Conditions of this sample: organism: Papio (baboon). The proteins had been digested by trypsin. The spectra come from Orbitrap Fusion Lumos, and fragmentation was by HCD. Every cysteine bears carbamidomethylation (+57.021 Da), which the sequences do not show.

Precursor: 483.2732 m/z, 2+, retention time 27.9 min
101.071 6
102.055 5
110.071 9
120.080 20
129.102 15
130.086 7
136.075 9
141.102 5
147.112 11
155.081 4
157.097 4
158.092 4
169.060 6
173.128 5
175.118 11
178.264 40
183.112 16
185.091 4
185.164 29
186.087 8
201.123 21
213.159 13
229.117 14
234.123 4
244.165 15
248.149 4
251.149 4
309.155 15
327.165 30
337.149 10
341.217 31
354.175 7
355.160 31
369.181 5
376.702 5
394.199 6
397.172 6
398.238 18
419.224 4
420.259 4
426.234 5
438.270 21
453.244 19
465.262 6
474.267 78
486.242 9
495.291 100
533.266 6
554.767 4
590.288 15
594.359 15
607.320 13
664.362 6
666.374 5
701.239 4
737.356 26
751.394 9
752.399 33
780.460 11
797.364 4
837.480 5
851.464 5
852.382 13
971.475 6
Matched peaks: 101.071 a1, 129.102 y1-H2O, 130.086 y1-NH3, 147.112 y1, 155.081 PG internal, 158.092 a2, 169.060 b2-NH3, 186.087 b2, 244.165 y2, 248.149 y5++, 341.217 y3, 354.175 b4-H2O, 355.160 b4-NH3, 398.238 y4, 453.244 b5-H2O, 474.267 precursor-H2O++, 495.291 y5, 594.359 y6, 607.320 b7-H2O, 780.460 y8, 837.480 y9
Peptide call: QGSVVPGPPK
How sure: confident
PTMs: none
Calculated monoisotopic mass: 964.5342 Da
Error: -2.4 ppm
Share of listed intensity explained: 46%
Bonds covered: 8 of 9
Protein: Microtubule associated protein 6 (MAP6, A0A8I5NZJ8)
Precursor neutral mass: 964.532 Da
Order not shown by the fragments: S3-V4
Probably co-isolated: LDFGNSQGK (2+, m/z 483.24): 229.117 b2, 419.224 y4, 533.266 y5, 590.288 y6, 737.356 y7, 852.382 y8